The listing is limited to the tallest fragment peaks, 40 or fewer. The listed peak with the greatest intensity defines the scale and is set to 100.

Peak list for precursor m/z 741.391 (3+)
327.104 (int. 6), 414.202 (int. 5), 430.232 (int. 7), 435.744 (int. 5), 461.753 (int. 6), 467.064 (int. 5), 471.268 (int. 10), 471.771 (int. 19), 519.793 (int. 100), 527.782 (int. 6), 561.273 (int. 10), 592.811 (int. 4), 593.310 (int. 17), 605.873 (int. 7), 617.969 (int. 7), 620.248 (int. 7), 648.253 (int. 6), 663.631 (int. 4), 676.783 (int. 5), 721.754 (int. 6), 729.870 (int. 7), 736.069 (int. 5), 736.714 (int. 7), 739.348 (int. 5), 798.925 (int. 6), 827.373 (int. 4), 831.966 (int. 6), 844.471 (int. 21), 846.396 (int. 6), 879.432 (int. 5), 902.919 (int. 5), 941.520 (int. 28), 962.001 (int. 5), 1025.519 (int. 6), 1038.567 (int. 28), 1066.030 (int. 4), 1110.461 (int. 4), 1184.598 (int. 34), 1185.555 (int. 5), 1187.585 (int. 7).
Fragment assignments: 844.471 is y8; 941.520 is y9; 471.268 is y9++; 1038.567 is y10; 519.793 is y10++; 430.232 is b4; 561.273 is b5; 435.744 is b8++; 1184.598 is b11; 592.811 is b11++; 729.870 is b14-NH3++; 414.202 is internal VQDA
Proposed peptide: SVKDMPIVQDAPPPGGFPTIR 90%
Molecular formula: C100H160N26O29S
Bond coverage: 6 of 20
Precursor neutral mass: 2221.151 Da
Residues the ladder does not order: S1-D4, P6-V8, Q9-A11, P14-R21

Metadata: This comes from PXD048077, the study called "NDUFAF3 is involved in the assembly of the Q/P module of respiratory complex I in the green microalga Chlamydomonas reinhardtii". Sample from Chlamydomonas reinhardtii. The proteins had been digested by trypsin. Note that the instrument was Q Exactive.